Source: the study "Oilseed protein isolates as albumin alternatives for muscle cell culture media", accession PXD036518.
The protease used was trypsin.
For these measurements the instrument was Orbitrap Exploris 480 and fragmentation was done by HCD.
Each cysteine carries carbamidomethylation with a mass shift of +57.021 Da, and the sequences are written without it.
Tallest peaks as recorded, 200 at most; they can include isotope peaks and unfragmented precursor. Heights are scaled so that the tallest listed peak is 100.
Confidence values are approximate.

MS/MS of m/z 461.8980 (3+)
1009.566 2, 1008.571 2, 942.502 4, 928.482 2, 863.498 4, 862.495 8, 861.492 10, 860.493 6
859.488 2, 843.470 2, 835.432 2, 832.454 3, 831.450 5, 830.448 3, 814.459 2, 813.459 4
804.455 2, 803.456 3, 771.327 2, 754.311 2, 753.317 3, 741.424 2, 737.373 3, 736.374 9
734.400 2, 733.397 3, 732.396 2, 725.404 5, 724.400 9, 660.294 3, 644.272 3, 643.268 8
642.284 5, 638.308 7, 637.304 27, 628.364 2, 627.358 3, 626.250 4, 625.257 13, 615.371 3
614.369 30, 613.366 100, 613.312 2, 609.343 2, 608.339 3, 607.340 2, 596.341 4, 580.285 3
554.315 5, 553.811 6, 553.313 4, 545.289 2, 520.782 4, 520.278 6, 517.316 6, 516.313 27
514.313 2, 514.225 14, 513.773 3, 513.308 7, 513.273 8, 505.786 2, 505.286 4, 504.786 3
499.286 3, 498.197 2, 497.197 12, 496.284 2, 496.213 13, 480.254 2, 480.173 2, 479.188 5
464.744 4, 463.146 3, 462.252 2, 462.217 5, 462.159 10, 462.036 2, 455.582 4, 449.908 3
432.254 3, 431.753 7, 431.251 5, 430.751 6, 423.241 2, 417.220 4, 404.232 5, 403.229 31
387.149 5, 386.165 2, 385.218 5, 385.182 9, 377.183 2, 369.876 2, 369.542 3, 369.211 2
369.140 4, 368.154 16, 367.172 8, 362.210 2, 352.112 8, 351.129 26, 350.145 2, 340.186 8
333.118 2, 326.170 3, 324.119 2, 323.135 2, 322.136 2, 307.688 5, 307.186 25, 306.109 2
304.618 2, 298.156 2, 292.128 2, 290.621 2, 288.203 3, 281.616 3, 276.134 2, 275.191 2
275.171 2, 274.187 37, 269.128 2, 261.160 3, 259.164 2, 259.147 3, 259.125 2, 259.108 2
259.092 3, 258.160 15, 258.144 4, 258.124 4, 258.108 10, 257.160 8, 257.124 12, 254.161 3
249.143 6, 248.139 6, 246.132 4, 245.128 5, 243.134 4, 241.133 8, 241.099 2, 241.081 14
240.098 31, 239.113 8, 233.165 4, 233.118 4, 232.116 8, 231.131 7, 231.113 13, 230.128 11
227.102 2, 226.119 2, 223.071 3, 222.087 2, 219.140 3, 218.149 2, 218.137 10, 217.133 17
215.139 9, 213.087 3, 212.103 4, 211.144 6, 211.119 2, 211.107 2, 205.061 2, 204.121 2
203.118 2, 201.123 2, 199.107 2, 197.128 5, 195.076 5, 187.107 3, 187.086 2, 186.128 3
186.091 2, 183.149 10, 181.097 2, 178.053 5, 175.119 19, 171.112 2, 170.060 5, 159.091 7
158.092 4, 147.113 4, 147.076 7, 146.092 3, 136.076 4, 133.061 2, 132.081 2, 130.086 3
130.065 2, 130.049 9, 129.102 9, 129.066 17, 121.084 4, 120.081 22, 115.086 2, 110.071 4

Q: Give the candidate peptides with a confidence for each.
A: QQQEEQPLEVR, 0.99

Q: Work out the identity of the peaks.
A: 175.119 y1+ | 274.187 y2+ | 403.229 y3+ | 516.313 y4+ | 613.366 y5+ | 307.186 y5++ | 741.424 y6+ | 257.124 b2+ | 385.182 b3+ | 514.225 b4+ | 643.268 b5+ | 771.327 b6+ | 158.092 y1-NH3+ | 257.160 y2-NH3+ | 385.218 y3-H2O+ | 499.286 y4-NH3+ | 596.341 y5-NH3+ | 724.400 y6-NH3+ | 362.210 y6-H2O++ | 239.113 b2-H2O+ | 240.098 b2-NH3+ | 367.172 b3-H2O+ | 368.154 b3-NH3+ | 496.213 b4-H2O+ | 497.197 b4-NH3+ | 625.257 b5-H2O+ | 753.317 b6-H2O+ | 183.149 int PL-CO | 211.144 int PL | 215.139 int LE-CO | 226.119 int QP | 241.081 int EE-H2O | 243.134 int LE | 258.108 int QE | 259.092 int EE | 340.186 int PLE | 369.140 int QEE-H2O | 386.165 int QQE | 387.149 int QEE | 241.099 b2-NH3+ isotope | 258.124 b2+ isotope | 275.191 y2+ isotope | 307.688 y5++ isotope | 404.232 y3+ isotope | 498.197 b4-NH3+ isotope | 517.316 y4+ isotope | 614.369 y5+ isotope | 615.371 y5+ 2nd isotope | 644.272 b5+ isotope | 725.404 y6-NH3+ isotope